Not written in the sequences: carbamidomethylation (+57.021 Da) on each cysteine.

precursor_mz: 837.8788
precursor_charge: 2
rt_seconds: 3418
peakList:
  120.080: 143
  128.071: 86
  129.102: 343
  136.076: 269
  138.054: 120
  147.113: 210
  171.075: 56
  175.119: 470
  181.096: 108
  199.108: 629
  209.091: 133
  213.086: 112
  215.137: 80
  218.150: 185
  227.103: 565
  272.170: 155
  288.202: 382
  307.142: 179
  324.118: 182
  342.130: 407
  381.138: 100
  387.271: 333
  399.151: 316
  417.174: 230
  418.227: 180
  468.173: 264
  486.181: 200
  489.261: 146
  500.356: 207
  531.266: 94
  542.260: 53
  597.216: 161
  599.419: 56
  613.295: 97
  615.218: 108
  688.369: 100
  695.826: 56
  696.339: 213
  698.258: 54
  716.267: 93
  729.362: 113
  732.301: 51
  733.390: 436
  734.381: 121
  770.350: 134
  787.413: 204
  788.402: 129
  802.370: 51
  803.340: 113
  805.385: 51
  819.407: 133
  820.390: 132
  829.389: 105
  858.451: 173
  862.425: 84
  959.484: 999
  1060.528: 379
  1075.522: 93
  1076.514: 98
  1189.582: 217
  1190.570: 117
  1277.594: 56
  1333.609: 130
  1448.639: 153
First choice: [+26.0157]-EADGSETPEPFAAEAK (favoured, 75%); alternatively none of these (outside chance, 25%)
Observed mass: 1673.743 Da
Fragment assignments:
* 147.113 = y1
* 218.150 = y2
* 418.227 = y4
* 489.261 = y5
* 733.390 = y7
* 862.425 = y8
* 959.484 = y9
* 1060.528 = y10
* 1189.582 = y11
* 1333.609 = y13
* 1448.639 = y14
* 227.103 = b2
* 342.130 = b3
* 399.151 = b4
* 486.181 = b5
* 615.218 = b6
* 716.267 = b7
* 129.102 = y1-H2O
* 209.091 = b2-H2O
* 324.118 = b3-H2O
* 381.138 = b4-H2O
* 468.173 = b5-H2O
* 597.216 = b6-H2O
* 698.258 = b7-H2O
* 128.071 = a1
* 199.108 = a2
* 542.260 = internal-PEPFA
* 613.295 = internal-PEPFAA
* 120.080 = imm F

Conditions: The sample originates from Homo sapiens. Proteins were digested with trypsin. Setup: Q Exactive Plus, HCD.